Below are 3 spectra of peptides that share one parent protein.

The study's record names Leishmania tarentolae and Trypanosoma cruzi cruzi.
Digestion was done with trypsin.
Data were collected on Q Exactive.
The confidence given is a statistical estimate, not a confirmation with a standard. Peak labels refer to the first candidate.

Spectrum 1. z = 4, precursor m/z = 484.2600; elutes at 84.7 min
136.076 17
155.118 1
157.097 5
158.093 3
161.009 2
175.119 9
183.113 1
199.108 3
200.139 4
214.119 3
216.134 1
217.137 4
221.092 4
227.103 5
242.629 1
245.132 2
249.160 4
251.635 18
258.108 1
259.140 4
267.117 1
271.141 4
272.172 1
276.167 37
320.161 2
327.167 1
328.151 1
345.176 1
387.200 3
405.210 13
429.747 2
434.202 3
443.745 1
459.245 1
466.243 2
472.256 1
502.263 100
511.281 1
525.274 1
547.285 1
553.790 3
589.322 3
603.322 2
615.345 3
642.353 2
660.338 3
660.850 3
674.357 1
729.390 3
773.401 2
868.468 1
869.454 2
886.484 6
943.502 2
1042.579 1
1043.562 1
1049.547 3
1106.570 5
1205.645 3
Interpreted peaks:
| m/z | ion |
|---|---|
| 175.119 | y1 +R |
| 276.167 | y2 +T |
| 405.210 | y3 +E |
| 502.263 | y4 +P |
| 251.635 | y4²⁺ |
| 615.345 | y5 +I |
| 729.390 | y6 +N |
| 642.353 | b5 |
| 773.401 | b6 +M |
| 387.200 | b6²⁺ |
| 886.484 | b7 +L |
| 443.745 | b7²⁺ |
| 1049.547 | b8 +Y |
| 525.274 | b8²⁺ |
| 1106.570 | b9 +G |
| 553.790 | b9²⁺ |
| 1205.645 | b10 +V |
| 603.322 | b10²⁺ |
| 660.338 | b11²⁺ +N |
| 158.093 | y1-NH3 |
| 259.140 | y2-NH3 |
| 242.629 | y4-H2O²⁺ |
| 868.468 | b7-H2O |
| 869.454 | b7-NH3 |
| 157.097 | internal-GV |
| 199.108 | internal-PE-CO |
| 214.119 | internal-VN |
| 217.137 | internal-ML-CO |
| 221.092 | internal-YG |
| 227.103 | internal-PE |
| 245.132 | internal-ML |
| 258.108 | internal-QE |
| 271.141 | internal-GVN |
| 320.161 | internal-YGV |
| 328.151 | internal-PET |
| 434.202 | internal-YGVN |
| 136.076 | imm(Y) |
Likeliest peptide: KKQEQMLYGVNIPETR
Est. probability: 99%

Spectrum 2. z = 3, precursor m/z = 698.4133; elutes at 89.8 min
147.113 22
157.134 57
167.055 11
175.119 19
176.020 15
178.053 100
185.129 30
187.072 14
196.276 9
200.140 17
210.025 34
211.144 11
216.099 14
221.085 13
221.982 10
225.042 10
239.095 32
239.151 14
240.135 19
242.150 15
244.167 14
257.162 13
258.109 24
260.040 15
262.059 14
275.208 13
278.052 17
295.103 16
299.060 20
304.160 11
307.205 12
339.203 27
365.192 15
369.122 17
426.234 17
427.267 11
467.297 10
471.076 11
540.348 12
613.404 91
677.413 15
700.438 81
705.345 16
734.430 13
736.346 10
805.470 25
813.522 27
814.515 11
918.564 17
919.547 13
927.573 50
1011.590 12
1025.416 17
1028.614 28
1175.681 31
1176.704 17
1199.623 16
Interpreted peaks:
| m/z | ion |
|---|---|
| 147.113 | y1 +K |
| 275.208 | y2 +K |
| 613.404 | y5 +PIQ |
| 307.205 | y5²⁺ |
| 700.438 | y6 +S |
| 813.522 | y7 +L |
| 927.573 | y8 +N |
| 1028.614 | y9 +T |
| 1175.681 | y10 +F |
| 1011.590 | y18²⁺ |
| 185.129 | b2 +AL |
| 427.267 | b4 +KN |
| 540.348 | b5 +I |
| 677.413 | b6 +H |
| 339.203 | b6²⁺ |
| 734.430 | b7 +G |
| 805.470 | b8 +A |
| 918.564 | b9 +I |
| 157.134 | a2 |
| 211.144 | internal-PI |
| 216.099 | internal-TN |
| 242.150 | internal-IQ |
| 257.162 | internal-QK |
| 365.192 | internal-NIH |
| 426.234 | internal-SPIQ |
| 467.297 | internal-PIQK |
Likeliest peptide: ALKNIHGAIFTNLSPIQKK
Est. probability: 99%

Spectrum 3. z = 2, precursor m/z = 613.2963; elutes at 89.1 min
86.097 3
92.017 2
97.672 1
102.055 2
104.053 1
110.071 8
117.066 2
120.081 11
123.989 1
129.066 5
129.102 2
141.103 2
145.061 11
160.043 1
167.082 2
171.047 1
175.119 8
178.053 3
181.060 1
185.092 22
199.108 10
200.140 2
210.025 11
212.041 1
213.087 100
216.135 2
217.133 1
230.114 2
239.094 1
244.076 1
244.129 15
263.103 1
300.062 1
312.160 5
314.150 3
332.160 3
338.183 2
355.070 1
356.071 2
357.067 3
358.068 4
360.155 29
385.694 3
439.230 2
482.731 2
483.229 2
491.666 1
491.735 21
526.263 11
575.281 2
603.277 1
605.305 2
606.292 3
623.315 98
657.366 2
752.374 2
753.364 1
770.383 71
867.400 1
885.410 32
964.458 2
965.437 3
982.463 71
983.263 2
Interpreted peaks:
| m/z | ion |
|---|---|
| 175.119 | y1 +R |
| 338.183 | y2 +Y |
| 439.230 | y3 +T |
| 526.263 | y4 +S |
| 623.315 | y5 +P |
| 312.160 | y5²⁺ |
| 770.383 | y6 +F |
| 385.694 | y6²⁺ |
| 885.410 | y7 +D |
| 982.463 | y8 +P |
| 491.735 | y8²⁺ |
| 145.061 | b2 +SG |
| 244.129 | b3 +V |
| 603.277 | b6 +PDF |
| 605.305 | y5-H2O |
| 606.292 | y5-NH3 |
| 752.374 | y6-H2O |
| 867.400 | y7-H2O |
| 964.458 | y8-H2O |
| 965.437 | y8-NH3 |
| 482.731 | y8-H2O²⁺ |
| 117.066 | a2 |
| 216.135 | a3 |
| 575.281 | a6 |
| 167.082 | internal-PS-H2O |
| 185.092 | internal-PS |
| 213.087 | internal-PD |
| 263.103 | internal-DF |
| 314.150 | internal-FPS-H2O |
| 332.160 | internal-FPS |
| 360.155 | internal-PDF |
| 120.081 | imm(F) |
| 483.229 | y8-H2O²⁺ isotope |
Likeliest peptide: SGVPDFPSTYR
Est. probability: 99%

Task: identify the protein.
Uncharacterized protein (LtaPh_2005600, A0A640KEI6, Leishmania tarentolae).

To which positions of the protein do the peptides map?
ALKNIHGAIFTNLSPIQKK (95-113), KKQEQMLYGVNIPETR (113-128), SGVPDFPSTYR (401-411).

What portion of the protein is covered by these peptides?
The coverage comes to 45 of 429 residues, or 10%.